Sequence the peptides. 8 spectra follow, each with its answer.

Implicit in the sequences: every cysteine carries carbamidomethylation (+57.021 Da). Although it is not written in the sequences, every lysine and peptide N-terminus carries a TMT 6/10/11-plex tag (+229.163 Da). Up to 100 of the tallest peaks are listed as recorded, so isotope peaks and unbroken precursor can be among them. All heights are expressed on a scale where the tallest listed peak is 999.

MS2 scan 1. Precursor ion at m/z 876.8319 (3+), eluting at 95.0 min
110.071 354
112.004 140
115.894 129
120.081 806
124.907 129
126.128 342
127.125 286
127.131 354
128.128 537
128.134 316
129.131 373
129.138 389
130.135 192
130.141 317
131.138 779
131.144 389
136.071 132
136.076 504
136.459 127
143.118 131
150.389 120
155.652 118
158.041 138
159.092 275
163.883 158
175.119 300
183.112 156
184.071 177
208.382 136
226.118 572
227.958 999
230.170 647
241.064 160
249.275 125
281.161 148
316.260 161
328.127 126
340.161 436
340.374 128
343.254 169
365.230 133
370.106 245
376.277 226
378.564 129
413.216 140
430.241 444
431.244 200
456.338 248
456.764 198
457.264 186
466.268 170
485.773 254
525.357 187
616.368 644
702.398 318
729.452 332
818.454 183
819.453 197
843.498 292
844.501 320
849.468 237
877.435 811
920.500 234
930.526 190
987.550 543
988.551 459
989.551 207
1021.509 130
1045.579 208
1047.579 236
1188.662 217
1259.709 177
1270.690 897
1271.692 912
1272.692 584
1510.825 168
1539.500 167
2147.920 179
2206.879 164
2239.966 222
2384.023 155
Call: LLCLNSGLSAVPQNIFQLPSAR selected as M+1
Certainty: 0.90
Not ruled out: none
Elemental formula: C114[13C]4H196N31[15N]O33S
Theoretical neutral mass: 2626.4468 Da
Matched intensity: 58%
From protein: GH11385p (Irc, Q9VEP8)
Protein's organism: Drosophila melanogaster
Peak assignments: [(1271.69, "y11 iso1"), (1270.69, "y11"), (120.08, "immonium F"), (131.14, "reporter ion"), (230.17, "intact tag"), (616.37, "b3"), (1272.69, "y11 iso2"), (987.55, "b7"), (128.13, "reporter ion"), (988.55, "b7 iso1"), (430.24, "y4"), (340.16, "int. PQN"), (131.14, "reporter ion"), (129.14, "reporter ion"), (129.13, "reporter ion"), (127.13, "reporter ion"), (126.13, "reporter ion"), (729.45, "b4"), (844.50, "b5 iso1"), (130.14, "reporter ion"), (128.13, "reporter ion"), (175.12, "y1"), (843.50, "b5"), (127.13, "reporter ion"), (456.34, "b2"), (849.47, "y16++"), (1045.58, "y9"), (989.55, "b7 iso2"), (431.24, "y4 iso1"), (819.45, "y7 iso1"), (130.14, "reporter ion"), (930.53, "b6"), (818.45, "y7"), (466.27, "y8++"), (343.25, "b1"), (413.22, "y4-NH3")]

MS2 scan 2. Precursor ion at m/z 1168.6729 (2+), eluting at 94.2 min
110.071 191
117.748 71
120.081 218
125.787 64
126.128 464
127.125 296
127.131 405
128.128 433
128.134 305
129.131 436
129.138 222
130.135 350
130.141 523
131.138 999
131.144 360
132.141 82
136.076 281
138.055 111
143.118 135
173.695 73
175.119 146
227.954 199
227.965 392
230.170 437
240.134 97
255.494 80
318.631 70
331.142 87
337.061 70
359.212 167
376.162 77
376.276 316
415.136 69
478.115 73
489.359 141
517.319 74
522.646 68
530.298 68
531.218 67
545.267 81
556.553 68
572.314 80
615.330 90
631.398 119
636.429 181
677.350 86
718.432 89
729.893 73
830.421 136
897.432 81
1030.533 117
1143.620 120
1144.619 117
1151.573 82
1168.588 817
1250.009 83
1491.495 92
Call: EQQSQSLLLNSLEFIK selected as M+1
Certainty: 0.98
Not ruled out: none
Elemental formula: C99[13C]8H177N23[15N]2O32
Theoretical neutral mass: 2334.3201 Da
Matched intensity: 62%
From protein: Nucleoprotein TPR (Mgtor, A1Z8P9)
Protein's organism: Drosophila melanogaster
Peak assignments: [(131.14, "reporter ion"), (130.14, "reporter ion"), (126.13, "reporter ion"), (230.17, "intact tag"), (129.13, "reporter ion"), (128.13, "reporter ion"), (127.13, "reporter ion"), (131.14, "reporter ion"), (130.14, "reporter ion"), (376.28, "y1"), (128.13, "reporter ion"), (127.13, "reporter ion"), (129.14, "reporter ion"), (120.08, "immonium F"), (636.43, "y3"), (359.21, "b1"), (489.36, "y2"), (830.42, "b5"), (1143.62, "b8"), (1144.62, "b8 iso1"), (1030.53, "b7"), (615.33, "b3"), (132.14, "reporter ion iso1")]

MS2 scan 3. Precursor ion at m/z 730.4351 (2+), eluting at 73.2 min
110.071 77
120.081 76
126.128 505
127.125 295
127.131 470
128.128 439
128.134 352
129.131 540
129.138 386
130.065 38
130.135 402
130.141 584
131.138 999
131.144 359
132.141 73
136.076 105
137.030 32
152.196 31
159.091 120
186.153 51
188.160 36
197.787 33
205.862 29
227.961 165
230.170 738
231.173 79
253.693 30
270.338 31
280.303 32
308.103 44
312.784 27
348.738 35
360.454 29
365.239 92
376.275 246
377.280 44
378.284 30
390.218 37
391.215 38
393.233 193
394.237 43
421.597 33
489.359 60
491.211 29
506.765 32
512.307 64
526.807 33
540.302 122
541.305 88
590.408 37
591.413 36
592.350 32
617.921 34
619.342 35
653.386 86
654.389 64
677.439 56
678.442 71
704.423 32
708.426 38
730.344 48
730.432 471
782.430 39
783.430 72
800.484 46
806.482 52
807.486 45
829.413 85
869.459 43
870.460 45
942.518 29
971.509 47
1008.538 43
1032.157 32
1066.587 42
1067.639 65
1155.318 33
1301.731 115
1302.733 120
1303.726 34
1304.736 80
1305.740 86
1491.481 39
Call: YFLESTIK selected as M+1
Certainty: 0.99
Not ruled out: none
Elemental formula: C64[13C]8H113N11[15N]2O18
Theoretical neutral mass: 1457.8536 Da
Matched intensity: 75%
From protein: Large ribosomal subunit protein mL66 (mRpS18A, Q8IGA1)
Protein's organism: Drosophila melanogaster
Peak assignments: [(131.14, "reporter ion"), (230.17, "intact tag"), (130.14, "reporter ion"), (129.13, "reporter ion"), (126.13, "reporter ion"), (127.13, "reporter ion"), (128.13, "reporter ion"), (130.14, "reporter ion"), (129.14, "reporter ion"), (131.14, "reporter ion"), (128.13, "reporter ion"), (127.13, "reporter ion"), (376.28, "y1"), (393.23, "b1"), (540.30, "b2"), (136.08, "immonium Y"), (365.24, "a1"), (541.31, "b2 iso1"), (653.39, "b3"), (231.17, "intact tag iso1"), (120.08, "immonium F"), (132.14, "reporter ion iso1"), (783.43, "b4 iso1"), (678.44, "y4 iso1"), (512.31, "a2"), (654.39, "b3 iso1"), (489.36, "y2"), (677.44, "y4"), (806.48, "y5"), (807.49, "y5 iso1"), (870.46, "b5 iso1"), (377.28, "y1 iso1"), (394.24, "b1 iso1"), (869.46, "b5"), (782.43, "b4"), (590.41, "y3"), (591.41, "y3 iso1")]

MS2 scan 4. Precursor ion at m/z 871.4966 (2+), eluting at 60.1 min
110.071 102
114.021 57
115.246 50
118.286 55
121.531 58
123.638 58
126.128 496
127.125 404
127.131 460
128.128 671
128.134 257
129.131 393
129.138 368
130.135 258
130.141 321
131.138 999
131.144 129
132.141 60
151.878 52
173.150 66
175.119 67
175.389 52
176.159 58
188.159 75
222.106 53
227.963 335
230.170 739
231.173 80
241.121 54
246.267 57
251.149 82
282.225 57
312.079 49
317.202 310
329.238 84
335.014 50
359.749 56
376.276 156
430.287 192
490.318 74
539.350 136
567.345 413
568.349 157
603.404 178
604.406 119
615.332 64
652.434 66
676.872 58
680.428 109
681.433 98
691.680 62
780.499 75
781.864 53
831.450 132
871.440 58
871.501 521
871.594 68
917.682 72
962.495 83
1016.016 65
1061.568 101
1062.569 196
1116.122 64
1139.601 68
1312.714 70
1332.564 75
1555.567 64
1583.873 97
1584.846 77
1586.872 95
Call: SLHIVEDDLNK selected as M+1
Certainty: 0.99
Not ruled out: none
Elemental formula: C71[13C]8H131N17[15N]2O24
Theoretical neutral mass: 1739.9823 Da
Matched intensity: 71%
Peak assignments: [(131.14, "reporter ion"), (230.17, "intact tag"), (128.13, "reporter ion"), (126.13, "reporter ion"), (127.13, "reporter ion"), (567.35, "b3"), (127.13, "reporter ion"), (129.13, "reporter ion"), (129.14, "reporter ion"), (130.14, "reporter ion"), (317.20, "b1"), (130.14, "reporter ion"), (128.13, "reporter ion"), (1062.57, "y7 iso1"), (430.29, "b2"), (603.40, "y3"), (568.35, "b3 iso1"), (376.28, "y1"), (539.35, "a3"), (131.14, "reporter ion"), (604.41, "y3 iso1"), (680.43, "b4"), (110.07, "immonium H"), (1061.57, "y7"), (681.43, "b4 iso1"), (962.50, "y6"), (231.17, "intact tag iso1"), (490.32, "y2"), (652.43, "a4"), (132.14, "reporter ion iso1")]

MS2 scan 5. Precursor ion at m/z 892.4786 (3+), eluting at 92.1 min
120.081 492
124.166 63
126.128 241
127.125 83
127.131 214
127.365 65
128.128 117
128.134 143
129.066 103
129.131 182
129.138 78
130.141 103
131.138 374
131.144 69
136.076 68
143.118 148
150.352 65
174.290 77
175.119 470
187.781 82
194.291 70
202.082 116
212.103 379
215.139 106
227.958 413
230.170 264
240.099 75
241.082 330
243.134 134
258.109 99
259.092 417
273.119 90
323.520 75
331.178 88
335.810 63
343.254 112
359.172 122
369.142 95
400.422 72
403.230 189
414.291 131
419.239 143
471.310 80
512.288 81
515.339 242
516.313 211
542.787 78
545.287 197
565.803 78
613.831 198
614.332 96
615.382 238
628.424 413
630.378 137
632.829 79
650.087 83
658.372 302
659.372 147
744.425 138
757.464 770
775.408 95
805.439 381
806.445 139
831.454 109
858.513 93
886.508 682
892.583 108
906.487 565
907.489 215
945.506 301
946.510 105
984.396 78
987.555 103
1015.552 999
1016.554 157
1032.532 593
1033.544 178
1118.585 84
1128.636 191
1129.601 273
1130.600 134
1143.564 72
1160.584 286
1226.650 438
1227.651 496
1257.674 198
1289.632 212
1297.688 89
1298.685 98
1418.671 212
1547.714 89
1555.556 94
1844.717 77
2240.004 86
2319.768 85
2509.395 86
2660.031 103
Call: SNNIFTPNFLAPPSGIINEPFR selected as M+1
Certainty: 0.99
Not ruled out: none
Elemental formula: C121[13C]4H189N30[15N]O34
Theoretical neutral mass: 2673.4118 Da
Matched intensity: 40%
Peak assignments: [(906.49, "b6"), (1227.65, "y11 iso1"), (120.08, "immonium F"), (175.12, "y1"), (1226.65, "y11"), (805.44, "b5"), (131.14, "reporter ion"), (658.37, "b4"), (945.51, "y8"), (1129.60, "y10"), (230.17, "intact tag"), (126.13, "reporter ion"), (907.49, "b6 iso1"), (127.13, "reporter ion"), (613.83, "y11++"), (545.29, "b3"), (129.13, "reporter ion"), (659.37, "b4 iso1"), (128.13, "reporter ion"), (419.24, "y3"), (806.45, "b5 iso1"), (630.38, "a4"), (1130.60, "y10 iso1"), (359.17, "int. PNF"), (128.13, "reporter ion"), (946.51, "y8 iso1"), (130.14, "reporter ion"), (1298.69, "y12 iso1"), (614.33, "y11++ iso1"), (775.41, "y6"), (1297.69, "y12"), (127.13, "reporter ion"), (129.14, "reporter ion"), (131.14, "reporter ion")]

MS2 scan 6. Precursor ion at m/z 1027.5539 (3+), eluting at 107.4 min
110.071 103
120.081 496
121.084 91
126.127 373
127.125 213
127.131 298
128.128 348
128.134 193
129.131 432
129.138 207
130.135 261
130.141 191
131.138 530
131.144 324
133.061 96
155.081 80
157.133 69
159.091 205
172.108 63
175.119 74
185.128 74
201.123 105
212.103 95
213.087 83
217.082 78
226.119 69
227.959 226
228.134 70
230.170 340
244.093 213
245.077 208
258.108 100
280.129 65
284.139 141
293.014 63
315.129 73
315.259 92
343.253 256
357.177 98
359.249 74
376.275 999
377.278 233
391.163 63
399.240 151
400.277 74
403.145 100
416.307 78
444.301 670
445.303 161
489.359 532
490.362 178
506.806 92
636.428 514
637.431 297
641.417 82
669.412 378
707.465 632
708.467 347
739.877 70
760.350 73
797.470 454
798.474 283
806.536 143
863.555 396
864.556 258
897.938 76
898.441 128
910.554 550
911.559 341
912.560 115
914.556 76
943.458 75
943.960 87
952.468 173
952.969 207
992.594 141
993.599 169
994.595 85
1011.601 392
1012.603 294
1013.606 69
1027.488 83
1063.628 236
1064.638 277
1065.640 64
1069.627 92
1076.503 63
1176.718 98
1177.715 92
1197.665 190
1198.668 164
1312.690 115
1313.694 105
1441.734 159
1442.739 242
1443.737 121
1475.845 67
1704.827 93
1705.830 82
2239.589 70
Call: LTPQQLTGEDEFDQAIAEGVAFIK selected as M+2
Certainty: 0.98
Not ruled out: none
Elemental formula: C133[13C]8H222N30[15N]2O44
Theoretical neutral mass: 3077.6327 Da
Matched intensity: 84%
From protein: Thioredoxin domain-containing protein 5 homolog (prtp, Q9VYV3)
Protein's organism: Drosophila melanogaster
Peak assignments: [(376.28, "y1"), (444.30, "b2"), (707.47, "y4"), (910.55, "b6"), (489.36, "y2"), (131.14, "reporter ion"), (636.43, "y3"), (120.08, "immonium F"), (797.47, "b5"), (129.13, "reporter ion"), (863.56, "y6"), (1011.60, "b7"), (669.41, "b4"), (126.13, "reporter ion"), (128.13, "reporter ion"), (708.47, "y4 iso1"), (911.56, "b6 iso1"), (230.17, "intact tag"), (131.14, "reporter ion"), (127.13, "reporter ion"), (637.43, "y3 iso1"), (1012.60, "b7 iso1"), (798.47, "b5 iso1"), (1064.64, "y8 iso1"), (130.14, "reporter ion"), (864.56, "y6 iso1"), (343.25, "b1"), (1442.74, "b11 iso1"), (1063.63, "y8"), (377.28, "y1 iso1"), (127.13, "reporter ion"), (244.09, "int. DQ"), (245.08, "int. ED"), (129.14, "reporter ion"), (128.13, "reporter ion"), (130.14, "reporter ion"), (1197.67, "b9"), (490.36, "y2 iso1"), (993.60, "b7-H2O"), (1198.67, "b9 iso1"), (445.30, "b2 iso1"), (1441.73, "b11"), (806.54, "y5"), (992.59, "y7"), (1443.74, "b11 iso2"), (912.56, "b6 iso2"), (1312.69, "b10"), (1313.69, "b10 iso1"), (258.11, "int. AEG"), (403.15, "int. TGED"), (357.18, "int. AEGV"), (1176.72, "y9"), (1177.72, "y9 iso1"), (315.26, "a1"), (121.08, "immonium F iso1"), (994.60, "b7-H2O iso1"), (641.42, "a4"), (416.31, "a2"), (217.08, "int. ED-CO"), (185.13, "int. AI"), (359.25, "y1-NH3"), (315.13, "int. DQA"), (228.13, "int. GVA"), (157.13, "int. AI-CO"), (1013.61, "b7 iso2"), (226.12, "int. PQ"), (1065.64, "y8 iso2"), (391.16, "int. FDQ")]

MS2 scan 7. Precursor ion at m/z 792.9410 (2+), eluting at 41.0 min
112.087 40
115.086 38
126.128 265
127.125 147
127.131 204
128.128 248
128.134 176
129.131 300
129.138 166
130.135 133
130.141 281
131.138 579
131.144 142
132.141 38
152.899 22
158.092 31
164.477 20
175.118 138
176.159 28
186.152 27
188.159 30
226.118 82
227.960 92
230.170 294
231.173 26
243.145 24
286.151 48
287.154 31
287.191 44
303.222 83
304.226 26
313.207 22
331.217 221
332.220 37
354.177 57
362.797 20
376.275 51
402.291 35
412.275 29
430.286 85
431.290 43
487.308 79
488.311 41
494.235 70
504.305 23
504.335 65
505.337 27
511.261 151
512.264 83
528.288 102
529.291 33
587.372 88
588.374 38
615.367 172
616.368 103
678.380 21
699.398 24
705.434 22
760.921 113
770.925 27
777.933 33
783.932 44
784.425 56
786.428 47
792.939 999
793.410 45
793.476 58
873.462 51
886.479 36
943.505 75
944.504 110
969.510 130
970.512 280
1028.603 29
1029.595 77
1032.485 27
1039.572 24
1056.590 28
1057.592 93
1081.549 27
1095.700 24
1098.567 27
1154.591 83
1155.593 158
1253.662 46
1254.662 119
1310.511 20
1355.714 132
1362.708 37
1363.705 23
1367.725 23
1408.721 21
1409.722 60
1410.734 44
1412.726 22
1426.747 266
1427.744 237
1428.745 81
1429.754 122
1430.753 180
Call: TVGQPSSGLPQQR selected as M+1
Certainty: 0.99
Not ruled out: none
Elemental formula: C64[13C]4H115N20[15N]O22
Theoretical neutral mass: 1582.8630 Da
Matched intensity: 62%
From protein: Centrosome-associated zinc finger protein Cp190 (Cp190, Q24478)
Protein's organism: Drosophila melanogaster
Peak assignments: [(131.14, "reporter ion"), (129.13, "reporter ion"), (230.17, "intact tag"), (130.14, "reporter ion"), (970.51, "y9 iso1"), (126.13, "reporter ion"), (128.13, "reporter ion"), (331.22, "b1"), (127.13, "reporter ion"), (128.13, "reporter ion"), (615.37, "b4"), (129.14, "reporter ion"), (1155.59, "y11 iso1"), (511.26, "y4-NH3"), (127.13, "reporter ion"), (131.14, "reporter ion"), (175.12, "y1"), (130.14, "reporter ion"), (969.51, "y9"), (1254.66, "y12 iso1"), (944.50, "b8 iso1"), (616.37, "b4 iso1"), (528.29, "y4"), (1057.59, "b9 iso1"), (587.37, "a4"), (430.29, "b2"), (512.26, "y4-NH3 iso1"), (303.22, "a1"), (1154.59, "y11"), (487.31, "b3"), (943.51, "b8"), (354.18, "int. PQQ"), (286.15, "y2-NH3"), (1253.66, "y12"), (783.93, "p-NH3++"), (431.29, "b2 iso1"), (488.31, "b3 iso1"), (112.09, "immonium R-NH3"), (132.14, "reporter ion iso1"), (588.37, "a4 iso1"), (332.22, "b1 iso1"), (886.48, "b7"), (402.29, "a2"), (529.29, "y4 iso1"), (158.09, "y1-NH3"), (412.28, "b2-H2O"), (1056.59, "b9"), (304.23, "a1 iso1"), (231.17, "intact tag iso1")]

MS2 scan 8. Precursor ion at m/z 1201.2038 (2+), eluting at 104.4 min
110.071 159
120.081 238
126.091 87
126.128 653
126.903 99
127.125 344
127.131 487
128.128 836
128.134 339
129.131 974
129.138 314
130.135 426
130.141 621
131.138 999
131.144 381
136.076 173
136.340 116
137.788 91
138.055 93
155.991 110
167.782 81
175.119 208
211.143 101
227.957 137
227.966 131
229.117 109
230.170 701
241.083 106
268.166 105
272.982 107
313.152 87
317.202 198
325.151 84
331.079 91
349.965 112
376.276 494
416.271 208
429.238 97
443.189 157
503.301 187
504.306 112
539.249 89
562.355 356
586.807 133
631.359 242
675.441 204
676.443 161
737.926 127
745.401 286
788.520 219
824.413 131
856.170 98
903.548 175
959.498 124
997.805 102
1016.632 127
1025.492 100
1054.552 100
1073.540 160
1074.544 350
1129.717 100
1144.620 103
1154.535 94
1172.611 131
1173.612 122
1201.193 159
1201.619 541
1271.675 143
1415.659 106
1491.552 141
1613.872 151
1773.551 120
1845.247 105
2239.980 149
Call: SVSQNVDNVVLIDLLWK selected as M+1
Certainty: 0.99
Not ruled out: none
Elemental formula: C104[13C]8H184N24[15N]2O31
Theoretical neutral mass: 2399.3830 Da
Matched intensity: 69%
From protein: Nuclear pore complex protein Nup154 (Nup154, Q9V463)
Protein's organism: Drosophila melanogaster
Peak assignments: [(131.14, "reporter ion"), (129.13, "reporter ion"), (128.13, "reporter ion"), (230.17, "intact tag"), (126.13, "reporter ion"), (130.14, "reporter ion"), (376.28, "y1"), (127.13, "reporter ion"), (130.14, "reporter ion"), (131.14, "reporter ion"), (562.36, "y2"), (1074.54, "b8 iso1"), (127.13, "reporter ion"), (128.13, "reporter ion"), (129.14, "reporter ion"), (745.40, "b5"), (631.36, "b4"), (788.52, "y4"), (416.27, "b2"), (675.44, "y3"), (317.20, "b1"), (503.30, "b3"), (903.55, "y5"), (676.44, "y3 iso1"), (1073.54, "b8"), (443.19, "int. NVDN"), (1271.68, "b10"), (1172.61, "b9"), (1016.63, "y6"), (959.50, "b7"), (1173.61, "b9 iso1"), (504.31, "b3 iso1"), (1144.62, "a9"), (1129.72, "y7")]

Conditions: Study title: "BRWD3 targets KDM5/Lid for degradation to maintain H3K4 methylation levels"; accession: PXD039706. organism=Drosophila melanogaster. The sample: material: embryos; time: 18-24 h after egg laying; extract: anti-HA immunoprecipitation; mixed conditions: BRWD3-HA IP and Oregon-R control IP, 3 replicates each. The digesting enzyme was trypsin. Fragmentation was carried out by HCD, with Orbitrap Fusion as the instrument.